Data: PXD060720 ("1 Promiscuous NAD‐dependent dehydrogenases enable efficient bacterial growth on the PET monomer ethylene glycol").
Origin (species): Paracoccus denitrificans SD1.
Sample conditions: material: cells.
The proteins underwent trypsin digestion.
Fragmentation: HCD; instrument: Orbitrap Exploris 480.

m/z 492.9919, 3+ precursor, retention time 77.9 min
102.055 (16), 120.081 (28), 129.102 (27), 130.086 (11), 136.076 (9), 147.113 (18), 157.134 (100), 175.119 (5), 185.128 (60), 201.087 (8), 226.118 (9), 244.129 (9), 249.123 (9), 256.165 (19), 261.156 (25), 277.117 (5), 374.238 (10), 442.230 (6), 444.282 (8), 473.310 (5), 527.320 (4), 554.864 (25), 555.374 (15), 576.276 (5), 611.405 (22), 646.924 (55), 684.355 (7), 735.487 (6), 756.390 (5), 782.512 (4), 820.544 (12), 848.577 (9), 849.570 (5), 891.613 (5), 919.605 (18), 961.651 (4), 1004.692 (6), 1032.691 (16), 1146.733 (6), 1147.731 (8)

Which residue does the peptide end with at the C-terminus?
Lysine, written K.

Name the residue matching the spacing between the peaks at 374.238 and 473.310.
That is a gap of 99.072, so it matches valine (V) (residue mass 99.068).

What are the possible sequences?
ALALGLRPIVVLNK
Assignment confidence: 0.99

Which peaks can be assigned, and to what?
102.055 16 none
120.081 28 none
129.102 27 y_1-18
130.086 11 y_1-17
136.076 9 none
147.113 18 y_1
157.134 100 a_2
175.119 5 none
185.128 60 b_2
201.087 8 none
226.118 9 none
244.129 9 y_2-17
249.123 9 none
256.165 19 b_3
261.156 25 y_2
277.117 5 none
374.238 10 y_3
442.230 6 none
444.282 8 none
473.310 5 y_4
527.320 4 none
554.864 25 y_10^2
555.374 15 none
576.276 5 none
611.405 22 y_11^2
646.924 55 y_12^2
684.355 7 none
735.487 6 none
756.390 5 none
782.512 4 y_7
820.544 12 none
848.577 9 none
849.570 5 none
891.613 5 none
919.605 18 none
961.651 4 none
1004.692 6 none
1032.691 16 none
1146.733 6 none
1147.731 8 none

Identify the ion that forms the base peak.
m/z 157.134 is due to a_2, that is, the first 2 residues (AL), charge 1+, minus CO.